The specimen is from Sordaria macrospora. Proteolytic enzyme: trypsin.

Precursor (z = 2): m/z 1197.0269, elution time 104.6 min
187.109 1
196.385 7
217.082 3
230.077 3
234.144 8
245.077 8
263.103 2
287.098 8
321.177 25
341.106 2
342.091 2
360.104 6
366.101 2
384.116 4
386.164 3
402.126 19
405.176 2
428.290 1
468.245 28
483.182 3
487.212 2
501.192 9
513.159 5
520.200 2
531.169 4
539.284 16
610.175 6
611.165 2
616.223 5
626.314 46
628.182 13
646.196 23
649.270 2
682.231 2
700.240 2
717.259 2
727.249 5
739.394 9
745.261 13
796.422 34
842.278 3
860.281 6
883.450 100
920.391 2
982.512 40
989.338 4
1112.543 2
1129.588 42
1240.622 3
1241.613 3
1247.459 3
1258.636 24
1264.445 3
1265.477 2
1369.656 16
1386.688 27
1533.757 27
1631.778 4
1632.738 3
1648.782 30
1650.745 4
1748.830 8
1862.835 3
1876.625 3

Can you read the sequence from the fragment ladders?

Precursor: m/z 1197.0269; charge: 2+; neutral mass: 2392.039 Da.

For the y series, read from the C-terminus and start from water plus a proton (19.018):
y2 234.144: +215.126 = possibly K + S (order not shown)
y3 321.177: +87.033 = S
y4 468.245: +147.068 = F
y5 539.284: +71.039 = A
y6 626.314: +87.030 = S
y7 739.394: +113.080 = L/I
y8 796.422: +57.028 = G
y9 883.450: +87.028 = S
y10 982.512: +99.062 = V
y11 1129.588: +147.076 = F
y12 1258.636: +129.048 = E
y13 1386.688: +128.052 = Q
y14 1533.757: +147.069 = F
y15 1648.782: +115.025 = D
Going from the last y ion to the whole peptide (MH+): 744.26 = an open gap

Reading from the N-terminal end, the b series starts at a proton (1.007):
b2 245.077: +244.070 = possibly D + E, or M(+15.99) + P (order not shown)
b3 360.104: +115.027 = D
b? 531.169: +171.065 = possibly G + N (order not shown)
b? 646.196: +115.027 = D
b? 745.261: +99.065 = V
b? 860.281: +115.020 = D

Partial sequence: [244.070]D[171.065]DVDFQEFVSGLSAFS[215.126]. L is written for L/I.

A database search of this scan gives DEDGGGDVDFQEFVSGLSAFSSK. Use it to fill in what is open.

- DE: calculated 244.070, observed 244.070
- GGG: calculated 171.064, observed 171.065
- SK: calculated 215.127, observed 215.126
Whole peptide: calculated 2392.034 Da, measured 2392.039.

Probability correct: 99%
Annotation: 187.11 is int. VS, 217.08 is a2, 230.08 is int. DGG, 234.14 is y2, 245.08 is b2, 263.10 is int. DF, 287.10 is int. DGGG, 321.18 is y3, 342.09 is b3-H2O, 360.10 is b3, 405.18 is int. FQE, 468.25 is y4, 513.16 is b6-H2O, 520.20 is int. DFQE, 531.17 is b6, 539.28 is y5, 626.31 is y6, 628.18 is b7-H2O, 646.20 is b7, 727.25 is b8-H2O, 739.39 is y7, 745.26 is b8, 796.42 is y8, 842.28 is b9-H2O, 860.28 is b9, 883.45 is y9, 982.51 is y10, 989.34 is b10-H2O, 1129.59 is y11, 1240.62 is y12-H2O, 1241.61 is y12-NH3, 1258.64 is y12, 1369.66 is y13-NH3, 1386.69 is y13, 1533.76 is y14, 1648.78 is y15